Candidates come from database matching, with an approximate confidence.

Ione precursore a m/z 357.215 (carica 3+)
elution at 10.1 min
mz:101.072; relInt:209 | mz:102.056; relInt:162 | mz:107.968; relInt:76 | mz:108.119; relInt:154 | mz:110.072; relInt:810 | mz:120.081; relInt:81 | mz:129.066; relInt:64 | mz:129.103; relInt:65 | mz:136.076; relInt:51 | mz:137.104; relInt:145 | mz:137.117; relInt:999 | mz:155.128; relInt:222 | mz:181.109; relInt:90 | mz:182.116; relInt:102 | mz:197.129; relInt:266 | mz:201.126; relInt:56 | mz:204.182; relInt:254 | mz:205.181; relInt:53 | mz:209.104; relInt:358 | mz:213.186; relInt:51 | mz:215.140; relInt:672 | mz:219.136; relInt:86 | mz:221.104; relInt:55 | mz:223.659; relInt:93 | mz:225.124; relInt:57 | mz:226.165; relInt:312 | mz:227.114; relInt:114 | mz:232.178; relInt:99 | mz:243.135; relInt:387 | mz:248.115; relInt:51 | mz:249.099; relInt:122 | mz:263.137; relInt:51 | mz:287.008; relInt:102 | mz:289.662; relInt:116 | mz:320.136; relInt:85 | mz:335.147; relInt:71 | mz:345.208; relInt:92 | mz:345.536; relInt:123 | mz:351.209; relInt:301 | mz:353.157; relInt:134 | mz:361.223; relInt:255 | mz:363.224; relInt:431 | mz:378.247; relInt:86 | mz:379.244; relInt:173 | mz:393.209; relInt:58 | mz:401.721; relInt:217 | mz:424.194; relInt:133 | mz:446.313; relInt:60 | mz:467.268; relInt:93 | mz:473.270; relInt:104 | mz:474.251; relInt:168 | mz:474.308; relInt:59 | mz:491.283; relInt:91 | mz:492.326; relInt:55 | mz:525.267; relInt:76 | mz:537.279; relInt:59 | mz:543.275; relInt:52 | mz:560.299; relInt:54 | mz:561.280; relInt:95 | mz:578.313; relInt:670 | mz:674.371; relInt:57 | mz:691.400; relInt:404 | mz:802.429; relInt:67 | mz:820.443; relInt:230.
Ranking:
1. K(+8)IEISQHAK(+8) (90%)
Formula: C34[13C]12H80N10[15N]4O14 | Monoisotopic mass: 1068.6262 Da | Matched intensity: 68% | Cleavages seen: 8 of 8 | Source protein: Large ribosomal subunit protein eL43 (RPL37A, P61513) | Residues: 28-36
Fragment annotation:
mz:101.072; relInt:209; assignment:imm(Q) | mz:102.056; relInt:162; assignment:imm(E) | mz:107.968; relInt:76; assignment:? | mz:108.119; relInt:154; assignment:? | mz:110.072; relInt:810; assignment:imm(H) | mz:120.081; relInt:81; assignment:? | mz:129.066; relInt:64; assignment:? | mz:129.103; relInt:65; assignment:? | mz:136.076; relInt:51; assignment:? | mz:137.104; relInt:145; assignment:? | mz:137.117; relInt:999; assignment:y1-H2O | mz:155.128; relInt:222; assignment:y1 | mz:181.109; relInt:90; assignment:internal HA-CO | mz:182.116; relInt:102; assignment:y3^2+ | mz:197.129; relInt:266; assignment:? | mz:201.126; relInt:56; assignment:internal IS | mz:204.182; relInt:254; assignment:? | mz:205.181; relInt:53; assignment:? | mz:209.104; relInt:358; assignment:internal HA | mz:213.186; relInt:51; assignment:? | mz:215.140; relInt:672; assignment:internal IE-CO | mz:219.136; relInt:86; assignment:? | mz:221.104; relInt:55; assignment:? | mz:223.659; relInt:93; assignment:? | mz:225.124; relInt:57; assignment:internal IE-H2O | mz:226.165; relInt:312; assignment:y2 | mz:227.114; relInt:114; assignment:? | mz:232.178; relInt:99; assignment:? | mz:243.135; relInt:387; assignment:internal IE | mz:248.115; relInt:51; assignment:? | mz:249.099; relInt:122; assignment:? | mz:263.137; relInt:51; assignment:? | mz:287.008; relInt:102; assignment:? | mz:289.662; relInt:116; assignment:y5^2+ | mz:320.136; relInt:85; assignment:? | mz:335.147; relInt:71; assignment:internal SQH-H2O | mz:345.208; relInt:92; assignment:b6-H2O^2+ | mz:345.536; relInt:123; assignment:? | mz:351.209; relInt:301; assignment:? | mz:353.157; relInt:134; assignment:internal SQH | mz:361.223; relInt:255; assignment:? | mz:363.224; relInt:431; assignment:y3 | mz:378.247; relInt:86; assignment:? | mz:379.244; relInt:173; assignment:b3 | mz:393.209; relInt:58; assignment:? | mz:401.721; relInt:217; assignment:y7-H2O^2+ | mz:424.194; relInt:133; assignment:internal SQHA | mz:446.313; relInt:60; assignment:? | mz:467.268; relInt:93; assignment:y8^2+ | mz:473.270; relInt:104; assignment:y4-H2O | mz:474.251; relInt:168; assignment:? | mz:474.308; relInt:59; assignment:? | mz:491.283; relInt:91; assignment:y4 | mz:492.326; relInt:55; assignment:b4 | mz:525.267; relInt:76; assignment:? | mz:537.279; relInt:59; assignment:? | mz:543.275; relInt:52; assignment:? | mz:560.299; relInt:54; assignment:y5-H2O | mz:561.280; relInt:95; assignment:? | mz:578.313; relInt:670; assignment:y5 | mz:674.371; relInt:57; assignment:y6-NH3 | mz:691.400; relInt:404; assignment:y6 | mz:802.429; relInt:67; assignment:y7-H2O | mz:820.443; relInt:230; assignment:y7.

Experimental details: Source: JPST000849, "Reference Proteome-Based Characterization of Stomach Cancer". Sample organism: Homo sapiens. Conditions of this sample: strain: SNU-16; material: cells; health: stomach cancer; fraction: fraction 6. The digesting enzyme was trypsin. How were the spectra acquired? On Q Exactive, using HCD.